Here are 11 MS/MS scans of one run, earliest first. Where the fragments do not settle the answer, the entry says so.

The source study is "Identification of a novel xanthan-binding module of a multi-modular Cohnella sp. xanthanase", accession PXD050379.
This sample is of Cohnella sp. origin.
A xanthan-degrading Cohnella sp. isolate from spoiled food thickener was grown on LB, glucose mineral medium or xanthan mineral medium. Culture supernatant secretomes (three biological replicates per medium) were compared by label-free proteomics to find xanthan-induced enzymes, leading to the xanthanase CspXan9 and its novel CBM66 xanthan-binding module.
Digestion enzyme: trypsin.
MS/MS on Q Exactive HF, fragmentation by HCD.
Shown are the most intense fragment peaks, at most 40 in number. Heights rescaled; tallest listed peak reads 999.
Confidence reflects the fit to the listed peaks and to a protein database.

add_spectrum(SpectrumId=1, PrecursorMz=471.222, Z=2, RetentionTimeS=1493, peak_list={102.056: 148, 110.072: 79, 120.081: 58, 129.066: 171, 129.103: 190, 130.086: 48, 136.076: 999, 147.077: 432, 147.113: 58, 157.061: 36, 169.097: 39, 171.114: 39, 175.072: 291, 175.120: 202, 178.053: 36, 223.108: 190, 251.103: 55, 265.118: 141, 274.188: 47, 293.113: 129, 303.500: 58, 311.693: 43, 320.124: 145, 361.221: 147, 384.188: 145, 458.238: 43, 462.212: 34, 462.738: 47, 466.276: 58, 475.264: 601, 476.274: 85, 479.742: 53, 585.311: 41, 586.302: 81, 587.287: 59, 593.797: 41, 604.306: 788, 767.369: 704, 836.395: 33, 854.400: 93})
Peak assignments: 175.12: y1 +R, 274.19: y2 +V, 361.22: y3 +S, 475.26: y4 +N, 604.31: y5 +E, 767.37: y6 +Y, 384.19: y6^2+, 854.40: y7 +S, 175.07: b2 +SS, 458.24: y4-NH3, 836.40: y7-H2O, 157.06: b2-H2O, 320.12: b3-H2O, 147.08: a2, 462.21: precursor-H2O^2+, 223.11: SY-CO internal, 251.10: SY internal, 265.12: YE-CO internal, 293.11: YE internal, 102.06: immonium E, 136.08: immonium Y
First choice: SSYENSVR 0.99

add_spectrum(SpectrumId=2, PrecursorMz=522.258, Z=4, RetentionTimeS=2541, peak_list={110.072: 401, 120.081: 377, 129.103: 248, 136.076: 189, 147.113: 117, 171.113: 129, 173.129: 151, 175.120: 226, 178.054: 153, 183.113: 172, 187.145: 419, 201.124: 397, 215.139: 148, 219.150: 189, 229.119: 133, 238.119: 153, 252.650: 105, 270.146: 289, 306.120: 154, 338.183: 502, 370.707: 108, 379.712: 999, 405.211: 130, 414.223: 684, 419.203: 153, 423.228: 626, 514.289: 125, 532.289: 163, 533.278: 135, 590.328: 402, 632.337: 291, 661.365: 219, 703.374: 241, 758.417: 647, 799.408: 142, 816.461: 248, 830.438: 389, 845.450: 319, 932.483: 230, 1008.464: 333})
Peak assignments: 175.12: y1 +R, 338.18: y2 +Y, 1008.46: y8, 306.12: b3-NH3, 419.20: b4-NH3, 532.29: b5-NH3, 110.07: immonium H, 136.08: immonium Y
First choice: QGHLLAASYHPELTDDYR 0.60

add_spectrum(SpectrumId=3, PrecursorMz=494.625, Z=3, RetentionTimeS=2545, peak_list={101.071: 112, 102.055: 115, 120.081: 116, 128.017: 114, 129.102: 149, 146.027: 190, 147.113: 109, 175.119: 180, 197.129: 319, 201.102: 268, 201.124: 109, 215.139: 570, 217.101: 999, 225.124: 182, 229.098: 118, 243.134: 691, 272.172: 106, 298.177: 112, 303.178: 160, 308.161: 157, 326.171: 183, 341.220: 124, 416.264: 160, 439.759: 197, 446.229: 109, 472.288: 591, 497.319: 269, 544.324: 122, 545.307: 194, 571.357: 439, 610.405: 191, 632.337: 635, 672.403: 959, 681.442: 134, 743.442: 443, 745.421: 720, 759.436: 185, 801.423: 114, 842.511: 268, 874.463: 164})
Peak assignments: 175.12: y1 +R, 303.18: y3 +AG, 416.26: y4 +L, 544.32: y5 +Q, 801.42: y7 +EQ, 497.32: b4, 610.41: b5 +I, 681.44: b6 +A, 101.07: immonium Q, 102.06: immonium E
First choice: RLVQIAEQQLAGR 0.90

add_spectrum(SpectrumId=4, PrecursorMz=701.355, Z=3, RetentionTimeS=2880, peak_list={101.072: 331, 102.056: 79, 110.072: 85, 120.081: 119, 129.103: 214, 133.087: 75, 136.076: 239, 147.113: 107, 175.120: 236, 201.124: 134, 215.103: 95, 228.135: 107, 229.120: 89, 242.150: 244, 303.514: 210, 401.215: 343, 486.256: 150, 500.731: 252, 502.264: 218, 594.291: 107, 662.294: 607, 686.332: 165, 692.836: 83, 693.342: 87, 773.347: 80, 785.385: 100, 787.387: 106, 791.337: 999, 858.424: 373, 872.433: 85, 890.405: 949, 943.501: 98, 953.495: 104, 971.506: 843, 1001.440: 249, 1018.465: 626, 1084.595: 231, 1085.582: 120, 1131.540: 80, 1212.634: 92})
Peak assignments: 175.12: y1 +R, 401.22: y3 +PE, 502.26: y4 +T, 662.29: y5 +C[Carbamidomethyl], 791.34: y6 +E, 890.41: y7 +V, 1018.47: y8 +Q, 1131.54: y9 +I, 215.10: b2 +VD, 686.33: b6, 787.39: b7 +T, 858.42: b8 +A, 971.51: b9 +L, 486.26: b9^2+, 1084.60: b10 +I, 1001.44: y8-NH3, 500.73: y8-H2O^2+, 953.50: b9-H2O, 201.12: VT internal, 228.14: QV internal, 229.12: VE internal, 242.15: IQ internal, 101.07: immonium Q, 102.06: immonium E
First choice: VDDEKVTALIQVEC[Carbamidomethyl]TPER 0.99

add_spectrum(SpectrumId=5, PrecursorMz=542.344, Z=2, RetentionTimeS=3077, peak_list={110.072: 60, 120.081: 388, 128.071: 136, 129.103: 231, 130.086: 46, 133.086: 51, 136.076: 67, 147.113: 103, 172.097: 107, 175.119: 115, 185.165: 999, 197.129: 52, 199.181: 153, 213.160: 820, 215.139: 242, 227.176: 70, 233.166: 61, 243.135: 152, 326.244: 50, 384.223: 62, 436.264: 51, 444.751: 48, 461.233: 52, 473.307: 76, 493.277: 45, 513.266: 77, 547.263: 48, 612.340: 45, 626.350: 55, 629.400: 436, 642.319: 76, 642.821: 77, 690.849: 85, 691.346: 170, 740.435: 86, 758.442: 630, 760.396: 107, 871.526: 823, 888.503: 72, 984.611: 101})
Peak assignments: 147.11: y1 +K, 473.31: y4 +NLV, 629.40: y6 +GV, 758.44: y7 +E, 871.53: y8 +I, 436.26: y8^2+, 984.61: y9 +L, 213.16: b2 +VL, 326.24: b3 +I, 129.10: y1-H2O, 130.09: y1-NH3, 740.44: y7-H2O, 185.17: a2, 199.18: LI-CO internal, 215.14: IE-CO internal, 227.18: LI internal, 243.14: IE internal, 384.22: GVNL internal
First choice: VLIEGVNLVK 0.99

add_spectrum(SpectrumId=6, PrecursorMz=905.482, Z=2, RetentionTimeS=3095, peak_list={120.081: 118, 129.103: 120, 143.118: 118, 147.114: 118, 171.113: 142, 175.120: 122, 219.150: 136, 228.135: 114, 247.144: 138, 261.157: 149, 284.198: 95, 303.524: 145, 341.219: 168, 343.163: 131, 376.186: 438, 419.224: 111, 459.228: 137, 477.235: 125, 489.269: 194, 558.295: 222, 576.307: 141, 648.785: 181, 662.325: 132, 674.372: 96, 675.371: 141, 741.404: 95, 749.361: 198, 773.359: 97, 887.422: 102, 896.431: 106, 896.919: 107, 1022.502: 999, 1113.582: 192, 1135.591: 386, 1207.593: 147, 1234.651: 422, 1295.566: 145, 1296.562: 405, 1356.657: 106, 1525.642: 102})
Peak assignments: 175.12: y1 +R, 1022.50: y9, 1135.59: y10 +L, 1234.65: y11 +V, 247.14: b2 +FV, 376.19: b3 +E, 477.24: b4 +T, 576.31: b5 +V, 675.37: b6 +V, 459.23: b4-H2O, 558.30: b5-H2O, 219.15: a2, 228.14: NI internal, 662.33: PNIAHE internal, 120.08: immonium F
First choice: FVETVVLPNIAHEADR 0.90

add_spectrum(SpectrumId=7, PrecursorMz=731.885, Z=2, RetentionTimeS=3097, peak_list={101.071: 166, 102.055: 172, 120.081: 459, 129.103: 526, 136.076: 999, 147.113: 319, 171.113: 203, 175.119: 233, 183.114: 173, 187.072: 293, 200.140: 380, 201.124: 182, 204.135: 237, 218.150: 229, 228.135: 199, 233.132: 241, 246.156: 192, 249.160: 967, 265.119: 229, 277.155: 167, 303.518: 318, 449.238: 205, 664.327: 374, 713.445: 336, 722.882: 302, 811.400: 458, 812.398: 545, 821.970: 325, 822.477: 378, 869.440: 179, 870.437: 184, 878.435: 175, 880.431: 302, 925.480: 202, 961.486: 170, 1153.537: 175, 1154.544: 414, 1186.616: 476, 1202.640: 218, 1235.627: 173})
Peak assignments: 147.11: y1 +K, 218.15: y2 +A, 713.45: y6, 1186.62: y10, 277.16: b2 +YI, 129.10: y1-H2O, 200.14: y2-H2O, 201.12: y2-NH3, 249.16: a2, 722.88: precursor-H2O^2+, 101.07: immonium Q, 102.06: immonium E, 136.08: immonium Y
First choice: YIDETQPWVLAK 0.90

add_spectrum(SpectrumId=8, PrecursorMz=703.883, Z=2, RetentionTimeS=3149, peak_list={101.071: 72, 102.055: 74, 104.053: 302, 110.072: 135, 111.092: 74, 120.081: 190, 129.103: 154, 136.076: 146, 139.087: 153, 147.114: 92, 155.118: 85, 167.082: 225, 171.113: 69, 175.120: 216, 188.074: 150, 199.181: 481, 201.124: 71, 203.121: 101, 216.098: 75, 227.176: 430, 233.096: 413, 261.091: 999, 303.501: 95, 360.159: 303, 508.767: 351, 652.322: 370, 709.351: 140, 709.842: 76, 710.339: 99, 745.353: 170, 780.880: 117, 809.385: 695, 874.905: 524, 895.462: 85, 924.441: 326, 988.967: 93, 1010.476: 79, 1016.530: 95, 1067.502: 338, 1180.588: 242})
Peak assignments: 147.11: y1 +K, 709.35: y7, 895.46: y9 +SV, 1010.48: y10 +D, 1067.50: y11 +G, 1180.59: y12 +I, 227.18: b2 +IL, 129.10: y1-H2O, 201.12: y2-NH3, 199.18: a2, 120.08: immonium F
First choice: ILIGDSVTDFAGAK 0.90

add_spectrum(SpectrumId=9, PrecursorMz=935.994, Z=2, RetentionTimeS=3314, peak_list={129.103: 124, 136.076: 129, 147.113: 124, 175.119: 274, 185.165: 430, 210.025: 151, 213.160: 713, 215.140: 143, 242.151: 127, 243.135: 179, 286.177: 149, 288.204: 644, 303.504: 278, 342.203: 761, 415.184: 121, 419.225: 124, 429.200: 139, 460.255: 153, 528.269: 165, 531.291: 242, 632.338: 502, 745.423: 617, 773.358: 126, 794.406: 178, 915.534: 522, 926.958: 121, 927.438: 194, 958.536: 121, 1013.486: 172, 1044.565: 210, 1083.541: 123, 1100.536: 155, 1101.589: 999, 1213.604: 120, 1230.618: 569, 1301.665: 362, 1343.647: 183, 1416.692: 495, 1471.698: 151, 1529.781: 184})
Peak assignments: 175.12: y1 +R, 288.20: y2 +I, 460.26: y4 +GD, 531.29: y5 +A, 632.34: y6 +T, 745.42: y7 +I, 915.53: y9 +GI, 1044.57: y10 +E, 1101.59: y11 +G, 1230.62: y12 +E, 1301.67: y13 +A, 1416.69: y14 +D, 1529.78: y15 +I, 213.16: b2 +VL, 342.20: b3 +E, 1013.49: b10, 1213.60: y12-NH3, 185.17: a2, 215.14: IT internal, 243.14: LE internal, 286.18: ITA internal, 429.20: EIDA internal
First choice: VLEIDAEGEGIITAGDIR 0.99

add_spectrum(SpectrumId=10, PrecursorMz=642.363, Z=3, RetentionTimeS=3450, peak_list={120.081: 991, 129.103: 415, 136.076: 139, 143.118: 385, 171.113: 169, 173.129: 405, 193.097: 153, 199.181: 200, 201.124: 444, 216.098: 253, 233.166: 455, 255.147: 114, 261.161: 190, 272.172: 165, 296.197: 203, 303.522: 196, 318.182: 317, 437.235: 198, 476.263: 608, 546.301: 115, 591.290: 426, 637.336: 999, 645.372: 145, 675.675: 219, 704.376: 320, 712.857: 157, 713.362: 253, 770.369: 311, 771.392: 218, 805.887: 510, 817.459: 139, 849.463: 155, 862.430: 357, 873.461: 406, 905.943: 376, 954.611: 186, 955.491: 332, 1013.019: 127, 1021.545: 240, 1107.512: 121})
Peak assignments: 546.30: y5, 645.37: y6 +V, 873.46: y8 +PM, 437.24: y8^2+, 255.15: b5-H2O^2+
First choice: LKPGMVLAIEPMVNLGSR 0.60

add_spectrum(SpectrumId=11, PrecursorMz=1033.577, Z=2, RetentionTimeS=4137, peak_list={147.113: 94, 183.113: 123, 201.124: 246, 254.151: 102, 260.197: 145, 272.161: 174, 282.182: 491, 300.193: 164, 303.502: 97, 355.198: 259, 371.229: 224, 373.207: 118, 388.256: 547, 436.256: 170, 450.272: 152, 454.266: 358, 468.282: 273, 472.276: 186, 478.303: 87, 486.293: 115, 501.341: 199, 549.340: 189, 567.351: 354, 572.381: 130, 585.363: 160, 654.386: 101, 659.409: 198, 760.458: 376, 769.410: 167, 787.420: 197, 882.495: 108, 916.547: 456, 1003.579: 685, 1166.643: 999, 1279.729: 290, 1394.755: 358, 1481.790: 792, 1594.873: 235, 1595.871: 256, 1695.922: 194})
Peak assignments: 147.11: y1 +K, 260.20: y2 +L, 388.26: y4 +GA, 501.34: y5 +I, 572.38: y6 +A, 659.41: y7 +S, 760.46: y8 +T, 916.55: y10 +GV, 1003.58: y11 +S, 1166.64: y12 +Y, 1279.73: y13 +I, 1394.76: y14 +D, 1481.79: y15 +S, 1594.87: y16 +L, 1695.92: y17 +T, 201.12: b2 +VT, 300.19: b3 +V, 371.23: b4 +A, 472.28: b5 +T, 585.36: b6 +L, 787.42: b8 +SD, 183.11: b2-H2O, 282.18: b3-H2O, 454.27: b5-H2O, 567.35: b6-H2O, 654.39: b7-H2O, 769.41: b8-H2O, 882.50: b9-H2O, 254.15: TVA-H2O internal, 272.16: TVA internal, 373.21: TVAT internal, 1595.87: y16 isotope
First choice: VTVATLSDIYSGVTSAIGALK 0.99